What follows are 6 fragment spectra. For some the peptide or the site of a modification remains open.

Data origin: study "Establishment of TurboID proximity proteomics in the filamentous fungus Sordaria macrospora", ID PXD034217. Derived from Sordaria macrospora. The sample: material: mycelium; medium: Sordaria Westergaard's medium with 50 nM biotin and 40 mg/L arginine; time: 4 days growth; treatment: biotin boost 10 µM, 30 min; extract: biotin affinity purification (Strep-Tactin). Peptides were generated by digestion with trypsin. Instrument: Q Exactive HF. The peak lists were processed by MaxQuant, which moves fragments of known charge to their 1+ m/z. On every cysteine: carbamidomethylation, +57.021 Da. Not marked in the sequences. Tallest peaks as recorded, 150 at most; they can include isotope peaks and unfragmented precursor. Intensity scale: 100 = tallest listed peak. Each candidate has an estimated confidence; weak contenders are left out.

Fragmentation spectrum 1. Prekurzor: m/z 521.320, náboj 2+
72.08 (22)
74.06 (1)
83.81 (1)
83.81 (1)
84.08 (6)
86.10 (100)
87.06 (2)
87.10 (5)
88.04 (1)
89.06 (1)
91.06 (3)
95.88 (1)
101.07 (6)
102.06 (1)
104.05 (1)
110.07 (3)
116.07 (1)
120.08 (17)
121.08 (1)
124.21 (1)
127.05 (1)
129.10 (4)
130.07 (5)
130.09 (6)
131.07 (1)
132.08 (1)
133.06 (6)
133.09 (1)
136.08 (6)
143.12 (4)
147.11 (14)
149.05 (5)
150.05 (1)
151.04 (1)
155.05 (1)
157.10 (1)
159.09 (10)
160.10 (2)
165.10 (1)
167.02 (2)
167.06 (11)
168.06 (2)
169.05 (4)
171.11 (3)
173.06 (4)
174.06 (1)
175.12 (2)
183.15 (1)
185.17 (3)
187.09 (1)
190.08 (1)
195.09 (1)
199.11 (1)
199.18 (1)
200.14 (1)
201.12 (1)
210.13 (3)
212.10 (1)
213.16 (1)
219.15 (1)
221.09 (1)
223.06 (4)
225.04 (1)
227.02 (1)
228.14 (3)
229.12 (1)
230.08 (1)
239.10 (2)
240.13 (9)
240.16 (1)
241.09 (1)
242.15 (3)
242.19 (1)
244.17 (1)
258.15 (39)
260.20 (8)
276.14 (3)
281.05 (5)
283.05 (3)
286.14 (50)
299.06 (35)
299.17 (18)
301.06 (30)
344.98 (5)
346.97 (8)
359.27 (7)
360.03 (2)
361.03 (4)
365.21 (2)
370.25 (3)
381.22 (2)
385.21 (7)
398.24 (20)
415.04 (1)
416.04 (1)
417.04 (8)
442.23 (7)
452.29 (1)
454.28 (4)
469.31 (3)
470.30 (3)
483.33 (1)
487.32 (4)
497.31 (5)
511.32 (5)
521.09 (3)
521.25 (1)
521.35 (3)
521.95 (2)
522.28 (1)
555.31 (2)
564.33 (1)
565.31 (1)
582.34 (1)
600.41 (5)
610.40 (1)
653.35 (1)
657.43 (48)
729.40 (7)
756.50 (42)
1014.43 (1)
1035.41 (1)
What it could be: {"(fo)-SGIVGLQVLK": "medium, 75%", "S(fo)GIVGLQVLK": "very low, 10%"}
The site of the modification is ambiguous.
Protein match: Uricase (SMACR_02127, A0A8S8ZWE1)
Taxon: Sordaria macrospora
Explained peaks (top candidate):
* 86.10 = L/I immonium
* 286.14 = b3
* 657.43 = y6
* 756.50 = y7
* 258.15 = a3
* 72.08 = V immonium
* 398.24 = internal-VGLQ
* 299.17 = internal-GLQ
* 147.11 = y1
* 260.20 = y2
* 442.23 = b5
* 359.27 = y3
* 385.21 = b4
* 101.07 = Q immonium
* 84.08 = K-NH3 immonium
* 130.09 = y1-NH3
* 600.41 = y5
* 87.10 = L/I immonium iso1
* 129.10 = y1-H2O
* 487.32 = y4
* 173.06 = b2
* 143.12 = internal-GI-CO
* 171.11 = internal-GI
* 469.31 = y4-H2O
* 242.15 = internal-LQ
* 228.14 = internal-QV
* 185.17 = internal-IV-CO
* 242.19 = y2-H2O
* 155.05 = b2-H2O
* 200.14 = internal-QV-CO
* 213.16 = internal-IV
* 157.10 = internal-VG
* 174.06 = b2 iso1
* 88.04 = a1

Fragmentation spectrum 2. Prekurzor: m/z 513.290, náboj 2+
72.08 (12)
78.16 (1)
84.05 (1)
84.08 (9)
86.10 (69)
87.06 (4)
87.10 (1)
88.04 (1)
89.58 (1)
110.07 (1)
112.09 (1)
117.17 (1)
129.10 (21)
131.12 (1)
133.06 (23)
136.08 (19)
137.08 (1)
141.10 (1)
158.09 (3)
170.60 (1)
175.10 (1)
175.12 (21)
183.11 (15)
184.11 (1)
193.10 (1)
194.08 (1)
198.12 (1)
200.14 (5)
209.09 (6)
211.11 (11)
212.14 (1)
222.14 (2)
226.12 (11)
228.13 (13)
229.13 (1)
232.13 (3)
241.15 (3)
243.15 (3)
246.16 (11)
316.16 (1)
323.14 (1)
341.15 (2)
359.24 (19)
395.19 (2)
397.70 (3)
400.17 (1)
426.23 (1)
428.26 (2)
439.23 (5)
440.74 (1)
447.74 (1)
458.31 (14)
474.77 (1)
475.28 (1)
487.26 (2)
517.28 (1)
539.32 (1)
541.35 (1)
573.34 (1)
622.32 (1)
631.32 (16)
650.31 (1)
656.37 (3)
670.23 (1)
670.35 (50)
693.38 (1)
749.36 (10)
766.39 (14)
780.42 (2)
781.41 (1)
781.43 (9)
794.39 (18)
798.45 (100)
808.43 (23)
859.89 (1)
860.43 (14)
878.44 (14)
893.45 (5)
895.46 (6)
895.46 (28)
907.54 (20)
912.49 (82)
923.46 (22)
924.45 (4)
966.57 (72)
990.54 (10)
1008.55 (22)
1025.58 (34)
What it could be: {"LNKD(-h2o)DVLAR": "fairly high, 85%"}
Protein match: Pyruvate carboxylase (SMACR_05967, A0A8S8ZUM7)
Taxon: Sordaria macrospora
Explained peaks:
* 798.45 = y7
* 912.49 = y8
* 86.10 = L/I immonium
* 670.35 = y6
* 1025.58 = parent
* 895.46 = y8-NH3
* 175.12 = y1
* 359.24 = y3
* 458.31 = y4
* 228.13 = b2
* 72.08 = V immonium
* 246.16 = y2
* 211.11 = b2-NH3
* 226.12 = internal-KD(-h2o)
* 84.08 = K-NH3 immonium
* 781.43 = y7-NH3
* 200.14 = a2
* 87.06 = N immonium
* 158.09 = y1-NH3
* 243.15 = internal-NK
* 341.15 = internal-KD(-h2o)D
* 780.42 = b7
* 229.13 = y2-NH3
* 650.31 = b6-NH3
* 88.04 = D immonium
* 198.12 = internal-KD(-h2o)-CO
* 426.23 = b8++
* 573.34 = y5
* 87.10 = L/I immonium iso1
* 112.09 = R-NH3 immonium

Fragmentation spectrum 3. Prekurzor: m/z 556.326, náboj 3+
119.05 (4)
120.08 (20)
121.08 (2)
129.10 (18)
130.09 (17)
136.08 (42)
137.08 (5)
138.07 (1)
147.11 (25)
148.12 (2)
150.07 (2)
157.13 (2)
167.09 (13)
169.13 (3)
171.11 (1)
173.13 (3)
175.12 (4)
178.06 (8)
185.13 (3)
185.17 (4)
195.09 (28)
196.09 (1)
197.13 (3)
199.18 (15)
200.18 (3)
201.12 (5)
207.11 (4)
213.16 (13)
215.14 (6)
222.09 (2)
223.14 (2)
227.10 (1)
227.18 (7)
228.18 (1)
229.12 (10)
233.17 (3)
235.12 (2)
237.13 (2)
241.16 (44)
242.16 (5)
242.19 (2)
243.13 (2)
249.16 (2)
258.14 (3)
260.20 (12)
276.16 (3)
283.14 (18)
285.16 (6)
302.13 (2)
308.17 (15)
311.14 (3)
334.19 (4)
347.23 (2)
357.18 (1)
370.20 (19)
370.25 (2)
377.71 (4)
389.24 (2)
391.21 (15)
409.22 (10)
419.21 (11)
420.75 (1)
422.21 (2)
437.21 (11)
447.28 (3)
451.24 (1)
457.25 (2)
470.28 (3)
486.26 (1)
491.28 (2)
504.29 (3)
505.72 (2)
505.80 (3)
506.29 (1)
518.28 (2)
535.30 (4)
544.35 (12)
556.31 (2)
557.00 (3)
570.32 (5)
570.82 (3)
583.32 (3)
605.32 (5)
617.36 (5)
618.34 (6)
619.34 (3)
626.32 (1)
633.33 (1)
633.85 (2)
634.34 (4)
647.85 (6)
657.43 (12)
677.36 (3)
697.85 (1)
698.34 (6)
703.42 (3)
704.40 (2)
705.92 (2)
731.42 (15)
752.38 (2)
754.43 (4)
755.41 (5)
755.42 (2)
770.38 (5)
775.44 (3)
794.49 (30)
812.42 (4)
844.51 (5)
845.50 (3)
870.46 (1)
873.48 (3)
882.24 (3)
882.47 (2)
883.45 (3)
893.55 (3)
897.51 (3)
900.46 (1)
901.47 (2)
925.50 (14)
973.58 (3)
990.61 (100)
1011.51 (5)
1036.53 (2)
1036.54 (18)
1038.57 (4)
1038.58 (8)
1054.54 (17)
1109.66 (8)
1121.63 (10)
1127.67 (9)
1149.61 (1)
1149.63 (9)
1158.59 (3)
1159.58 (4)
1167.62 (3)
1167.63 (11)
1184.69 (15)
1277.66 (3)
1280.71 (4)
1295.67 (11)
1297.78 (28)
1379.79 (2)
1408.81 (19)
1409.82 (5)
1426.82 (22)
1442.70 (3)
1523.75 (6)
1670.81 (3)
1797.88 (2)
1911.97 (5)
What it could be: {"(fo)-LVELGHPVHLGNIIK": "medium, 80%"}
Explained peaks:
* 990.61 = y9
* 241.16 = b2
* 794.49 = y7
* 195.09 = internal-GH
* 1297.78 = y12
* 147.11 = y1
* 1426.82 = y13
* 1408.81 = y13-H2O
* 370.20 = b3
* 129.10 = y1-H2O
* 130.09 = y1-NH3
* 308.17 = internal-LGH
* 391.21 = internal-GHPV
* 199.18 = internal-II-CO
* 1184.69 = y11
* 213.16 = a2
* 167.09 = internal-GH-CO
* 657.43 = y6
* 544.35 = y5
* 260.20 = y2
* 437.21 = internal-ELGH
* 229.12 = internal-VE
* 1127.67 = y10
* 227.18 = internal-II
* 647.85 = b12++
* 215.14 = internal-EL-CO
* 285.16 = internal-LGN
* 201.12 = internal-VE-CO
* 1409.82 = y13-H2O iso1
* 242.16 = b2 iso1
* 334.19 = internal-HPV
* 200.18 = internal-II-CO iso1
* 169.13 = internal-PV-CO
* 973.58 = y9-NH3
* 197.13 = internal-PV
* 504.29 = internal-PVHLG
* 873.48 = b8
* 447.28 = internal-PVHL
* 1277.66 = b12-NH3
* 677.36 = b6
* 243.13 = internal-EL
* 704.40 = b13++
* 242.19 = y2-H2O
* 148.12 = y1 iso1
* 389.24 = y7-NH3++
* 237.13 = internal-VH
* 223.14 = b2-H2O
* 171.11 = internal-LG
* 196.09 = internal-GH iso1
* 228.18 = internal-II iso1

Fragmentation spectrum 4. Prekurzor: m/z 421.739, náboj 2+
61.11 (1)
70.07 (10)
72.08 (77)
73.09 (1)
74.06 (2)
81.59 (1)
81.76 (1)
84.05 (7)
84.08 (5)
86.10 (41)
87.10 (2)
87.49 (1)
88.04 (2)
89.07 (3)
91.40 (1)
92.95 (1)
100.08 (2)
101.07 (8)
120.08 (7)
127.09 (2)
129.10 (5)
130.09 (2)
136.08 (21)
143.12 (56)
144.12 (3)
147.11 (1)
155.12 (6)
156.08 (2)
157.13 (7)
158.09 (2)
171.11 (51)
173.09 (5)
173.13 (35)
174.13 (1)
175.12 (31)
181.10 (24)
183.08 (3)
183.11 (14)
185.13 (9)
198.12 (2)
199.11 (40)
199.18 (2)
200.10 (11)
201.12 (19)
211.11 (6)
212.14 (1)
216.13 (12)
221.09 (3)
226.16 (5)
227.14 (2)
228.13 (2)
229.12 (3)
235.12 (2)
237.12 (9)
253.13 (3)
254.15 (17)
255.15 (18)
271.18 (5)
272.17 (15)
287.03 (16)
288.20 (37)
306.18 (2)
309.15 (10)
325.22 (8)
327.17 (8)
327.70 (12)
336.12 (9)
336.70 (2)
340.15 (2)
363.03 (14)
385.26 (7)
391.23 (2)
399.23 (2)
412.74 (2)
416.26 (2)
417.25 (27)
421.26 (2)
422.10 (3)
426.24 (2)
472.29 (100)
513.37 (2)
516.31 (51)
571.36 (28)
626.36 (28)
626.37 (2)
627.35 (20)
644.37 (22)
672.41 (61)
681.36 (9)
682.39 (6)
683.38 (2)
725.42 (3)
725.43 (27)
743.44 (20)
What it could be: {"(fo)-VAQVEIR": "fairly high, 85%"}
Protein match: Biotin carboxylase (SMACR_09567, A0A8S8ZG96)
Taxon: Sordaria macrospora
Explained peaks:
* 72.08 = V immonium
* 171.11 = a2
* 516.31 = y4
* 86.10 = L/I immonium
* 199.11 = b2
* 288.20 = y2
* 175.12 = y1
* 626.36 = y5-H2O
* 417.25 = y3
* 181.10 = b2-H2O
* 644.37 = y5
* 627.35 = y5-NH3
* 201.12 = internal-VE-CO
* 200.10 = internal-AQ
* 309.15 = b3-H2O
* 327.17 = b3
* 101.07 = Q immonium
* 84.05 = E-H2O immonium
* 211.11 = internal-VE-H2O
* 271.18 = y2-NH3
* 229.12 = internal-VE
* 412.74 = parent-H2O++
* 399.23 = y3-H2O
* 158.09 = y1-NH3
* 100.08 = a1
* 87.10 = L/I immonium iso1
* 228.13 = internal-QV
* 426.24 = b4
* 73.09 = V immonium iso1

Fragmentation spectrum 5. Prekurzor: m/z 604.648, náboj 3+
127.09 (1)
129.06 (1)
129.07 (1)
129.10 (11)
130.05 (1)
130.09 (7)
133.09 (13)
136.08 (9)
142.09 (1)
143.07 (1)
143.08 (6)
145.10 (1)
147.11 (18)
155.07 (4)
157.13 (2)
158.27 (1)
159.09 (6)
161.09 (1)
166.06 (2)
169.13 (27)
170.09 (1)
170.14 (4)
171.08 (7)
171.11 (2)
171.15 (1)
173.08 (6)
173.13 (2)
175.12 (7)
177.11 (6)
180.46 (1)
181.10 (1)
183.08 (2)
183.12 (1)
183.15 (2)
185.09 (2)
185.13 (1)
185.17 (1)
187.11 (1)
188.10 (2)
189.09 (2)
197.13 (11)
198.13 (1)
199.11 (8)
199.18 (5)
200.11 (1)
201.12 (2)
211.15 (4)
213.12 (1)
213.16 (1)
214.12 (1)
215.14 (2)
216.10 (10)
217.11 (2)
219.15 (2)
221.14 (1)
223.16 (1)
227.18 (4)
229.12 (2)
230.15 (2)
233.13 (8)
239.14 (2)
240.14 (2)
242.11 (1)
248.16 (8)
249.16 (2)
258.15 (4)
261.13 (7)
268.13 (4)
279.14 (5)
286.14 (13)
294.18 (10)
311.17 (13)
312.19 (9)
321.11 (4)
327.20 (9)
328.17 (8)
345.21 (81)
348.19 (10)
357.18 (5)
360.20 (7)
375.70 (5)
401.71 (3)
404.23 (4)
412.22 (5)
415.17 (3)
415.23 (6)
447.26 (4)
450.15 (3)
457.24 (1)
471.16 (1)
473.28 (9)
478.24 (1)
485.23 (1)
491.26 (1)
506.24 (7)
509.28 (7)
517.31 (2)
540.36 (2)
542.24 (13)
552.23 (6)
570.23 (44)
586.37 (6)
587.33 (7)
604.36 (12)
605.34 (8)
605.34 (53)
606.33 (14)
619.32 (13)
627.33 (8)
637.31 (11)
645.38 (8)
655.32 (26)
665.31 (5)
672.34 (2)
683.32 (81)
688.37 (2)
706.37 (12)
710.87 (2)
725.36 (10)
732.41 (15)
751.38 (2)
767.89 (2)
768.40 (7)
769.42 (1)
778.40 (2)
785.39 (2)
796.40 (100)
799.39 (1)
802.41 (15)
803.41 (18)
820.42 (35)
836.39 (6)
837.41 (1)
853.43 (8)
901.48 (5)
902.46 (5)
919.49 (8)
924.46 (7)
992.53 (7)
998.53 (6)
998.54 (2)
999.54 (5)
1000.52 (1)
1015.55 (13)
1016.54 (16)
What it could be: {"(fo)-IGSM(ox)HLLPVNTPYPTK": "fairly high, 85%"}
Protein match: Biotin carboxylase (SMACR_09567, A0A8S8ZG96)
Taxon: Sordaria macrospora
Explained peaks:
* 796.40 = b7
* 683.32 = b6
* 345.21 = y3
* 570.23 = b5
* 820.42 = y7
* 169.13 = internal-PV-CO
* 655.32 = a6
* 147.11 = y1
* 1016.54 = y9
* 732.41 = b7-CH4SO
* 802.41 = y7-H2O
* 619.32 = b6-CH4SO
* 542.24 = a5
* 286.14 = b3
* 311.17 = internal-PVN
* 706.37 = y6
* 129.10 = y1-H2O
* 197.13 = internal-PV
* 725.36 = b13-H2O++
* 216.10 = internal-NT
* 136.08 = Y immonium
* 327.20 = y3-H2O
* 919.49 = y8
* 199.11 = b2
* 248.16 = y2
* 233.13 = internal-PY-CO
* 992.53 = b9
* 130.09 = y1-NH3
* 261.13 = internal-PY
* 506.24 = b5-CH4SO
* 998.53 = y9-H2O
* 552.23 = b5-H2O
* 902.46 = y8-NH3
* 999.54 = y9-H2O iso1
* 412.22 = internal-PVNT
* 665.31 = b6-H2O
* 901.48 = y8-H2O
* 199.18 = internal-LL-CO
* 211.15 = internal-LP
* 258.15 = a3
* 268.13 = b3-H2O
* 227.18 = internal-LL
* 170.14 = internal-PV-CO iso1
* 401.71 = y7-H2O++
* 672.34 = internal-PVNTPY
* 188.10 = internal-NT-CO
* 183.15 = internal-LP-CO
* 778.40 = b7-H2O
* 688.37 = y6-H2O
* 171.11 = a2
* 249.16 = y2 iso1
* 230.15 = y2-H2O
* 181.10 = b2-H2O
* 142.09 = b1
* 198.13 = internal-PV iso1
* 214.12 = internal-VN

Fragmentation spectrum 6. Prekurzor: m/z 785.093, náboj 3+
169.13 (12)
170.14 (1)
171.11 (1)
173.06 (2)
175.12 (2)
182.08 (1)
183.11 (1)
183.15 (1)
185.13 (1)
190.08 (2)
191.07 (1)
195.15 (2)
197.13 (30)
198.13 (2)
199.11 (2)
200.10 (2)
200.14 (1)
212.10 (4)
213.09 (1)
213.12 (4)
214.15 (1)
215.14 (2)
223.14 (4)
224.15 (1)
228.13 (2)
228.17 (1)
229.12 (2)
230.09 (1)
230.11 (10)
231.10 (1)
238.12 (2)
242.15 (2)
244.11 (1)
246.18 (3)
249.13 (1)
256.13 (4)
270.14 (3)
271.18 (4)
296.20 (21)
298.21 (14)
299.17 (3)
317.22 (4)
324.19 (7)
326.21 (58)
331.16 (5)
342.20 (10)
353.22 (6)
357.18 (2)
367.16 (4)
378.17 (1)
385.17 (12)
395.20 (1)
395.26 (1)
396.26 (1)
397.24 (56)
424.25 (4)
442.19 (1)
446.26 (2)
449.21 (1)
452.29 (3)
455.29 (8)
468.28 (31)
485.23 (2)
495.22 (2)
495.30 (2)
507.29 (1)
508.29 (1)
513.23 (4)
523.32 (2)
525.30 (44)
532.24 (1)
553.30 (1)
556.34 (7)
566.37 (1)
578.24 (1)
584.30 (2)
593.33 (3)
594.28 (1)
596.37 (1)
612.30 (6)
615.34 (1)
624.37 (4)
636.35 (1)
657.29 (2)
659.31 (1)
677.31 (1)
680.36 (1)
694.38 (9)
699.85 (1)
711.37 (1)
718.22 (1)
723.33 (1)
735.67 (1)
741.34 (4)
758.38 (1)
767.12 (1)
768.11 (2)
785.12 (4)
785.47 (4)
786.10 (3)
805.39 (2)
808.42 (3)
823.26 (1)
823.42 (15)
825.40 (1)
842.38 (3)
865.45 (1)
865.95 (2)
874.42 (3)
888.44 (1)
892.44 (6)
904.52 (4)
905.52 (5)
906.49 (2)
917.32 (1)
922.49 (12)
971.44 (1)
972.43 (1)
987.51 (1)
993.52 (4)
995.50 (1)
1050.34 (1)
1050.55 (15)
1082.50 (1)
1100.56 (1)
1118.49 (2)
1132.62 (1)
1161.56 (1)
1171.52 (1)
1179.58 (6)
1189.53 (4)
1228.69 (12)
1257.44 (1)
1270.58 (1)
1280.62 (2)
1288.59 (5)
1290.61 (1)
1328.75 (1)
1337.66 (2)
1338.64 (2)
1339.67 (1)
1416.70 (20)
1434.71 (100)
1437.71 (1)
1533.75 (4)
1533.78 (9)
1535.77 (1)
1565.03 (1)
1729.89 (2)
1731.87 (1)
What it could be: {"(fo)-LAIAAGVPVVPGTEGAVETFEAVK": "fairly high, 90%"}
Protein match: Pyruvate carboxylase (SMACR_05967, A0A8S8ZUM7)
Taxon: Sordaria macrospora
Explained peaks:
* 1434.71 = y14
* 326.21 = b3
* 397.24 = b4
* 525.30 = b6
* 468.28 = b5
* 197.13 = internal-VP
* 296.20 = internal-VPV
* 1416.70 = y14-H2O
* 1050.55 = y10
* 823.42 = y7
* 298.21 = a3
* 169.13 = internal-VP-CO
* 922.49 = y8
* 385.17 = internal-PGTE
* 1533.78 = y15
* 694.38 = y6
* 353.22 = internal-GVPV
* 1179.58 = y11
* 317.22 = y3
* 513.23 = internal-PGTEGA
* 624.37 = b7
* 256.13 = internal-PGT
* 213.12 = b2
* 993.52 = y9
* 808.42 = y16-NH3++
* 593.33 = y5
* 246.18 = y2
* 299.17 = internal-AAGV
* 1337.66 = y13
* 198.13 = internal-VP iso1
* 229.12 = internal-VE
* 200.10 = internal-AAG
* 357.18 = internal-EGAV
* 446.26 = y4
* 238.12 = internal-PGT-H2O
* 1729.89 = y17
* 228.13 = internal-AGV
* 865.95 = y17++ iso1
* 442.19 = internal-PGTEG
* 378.17 = internal-ETF
* 449.21 = internal-TFEA
* 170.14 = internal-VP-CO iso1
* 185.13 = a2
* 213.09 = internal-TE-H2O
* 865.45 = y17++
* 231.10 = internal-TE
* 395.26 = internal-VPVV
* 171.11 = internal-AV
* 507.29 = b6-H2O
* 249.13 = internal-TF
* 596.37 = a7
* 228.17 = y2-H2O